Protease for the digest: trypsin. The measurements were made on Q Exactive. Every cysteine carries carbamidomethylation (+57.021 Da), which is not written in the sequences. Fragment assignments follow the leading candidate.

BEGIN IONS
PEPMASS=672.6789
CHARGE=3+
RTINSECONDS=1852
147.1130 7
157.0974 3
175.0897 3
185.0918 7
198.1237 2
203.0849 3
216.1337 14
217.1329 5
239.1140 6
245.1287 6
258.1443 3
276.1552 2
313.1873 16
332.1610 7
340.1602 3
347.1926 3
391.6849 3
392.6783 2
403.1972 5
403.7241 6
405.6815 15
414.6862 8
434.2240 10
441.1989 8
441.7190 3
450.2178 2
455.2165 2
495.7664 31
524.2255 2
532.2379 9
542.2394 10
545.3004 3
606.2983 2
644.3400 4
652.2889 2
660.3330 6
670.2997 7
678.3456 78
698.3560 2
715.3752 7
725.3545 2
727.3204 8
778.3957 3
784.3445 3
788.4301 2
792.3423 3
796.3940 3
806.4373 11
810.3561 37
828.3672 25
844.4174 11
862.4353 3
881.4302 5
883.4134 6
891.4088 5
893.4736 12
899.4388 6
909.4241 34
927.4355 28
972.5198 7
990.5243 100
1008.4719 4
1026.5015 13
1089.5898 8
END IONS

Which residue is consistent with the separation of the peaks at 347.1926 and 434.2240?
The step is 87.0314; serine (S) has residue mass 87.0320 and matches it.

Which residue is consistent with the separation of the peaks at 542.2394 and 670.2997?
It works out to 128.0603, which fits glutamine (Q) (residue mass 128.0586).

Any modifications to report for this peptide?
No, none to report.

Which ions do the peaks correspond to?
y1 +K = 147.11, y2 +E = 276.16, y3 +A = 347.19, y4 +S = 434.22, y6 +PF = 678.35, y7 +K = 806.44, y7²⁺ = 403.72, y8 +S = 893.47, y9 +P = 990.52, y9²⁺ = 495.77, y10 +V = 1089.59, y10²⁺ = 545.30, y15²⁺ = 788.43, b2 +MA = 203.08, b5 +THT = 542.24, b6 +Q = 670.30, b7 +G = 727.32, b8 +T = 828.37, b8²⁺ = 414.69, b9 +V = 927.44, b10 +V = 1026.50, y2-H2O = 258.14, y6-H2O = 660.33, y9-H2O = 972.52, b5-H2O = 524.23, b6-H2O = 652.29, b8-H2O = 810.36, b8-H2O²⁺ = 405.68, b9-H2O = 909.42, b9-H2O²⁺ = 455.22, b17-NH3²⁺ = 862.44, a2 = 175.09, a9 = 899.44, internal PS-CO = 157.10, internal PS = 185.09, internal SK-H2O = 198.12, internal SK = 216.13, internal PF-CO = 217.13, internal TH = 239.11, internal PF = 245.13, internal PSK = 313.19, internal PFS = 332.16, internal THT = 340.16, internal PFSA = 403.20, internal PFSAE = 532.24, internal PSKPFS = 644.34

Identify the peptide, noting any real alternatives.
MATHTQGTVVPSKPFSAEK - very high, 99%

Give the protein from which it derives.
Annexin (DPMN_098065, A0A9D4R6A9), residues 10 to 28 (not unique: other genes encoding it, 1).

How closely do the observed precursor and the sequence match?
Taking 672.6788 as the calculated m/z, the error equals +0.1 ppm.

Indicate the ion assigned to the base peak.
The peak at m/z 990.5243 is y9: the last 9 residues (PSKPFSAEK), charge 1+.

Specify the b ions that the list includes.
b2, b5, b6, b7, b8, b9 and b10.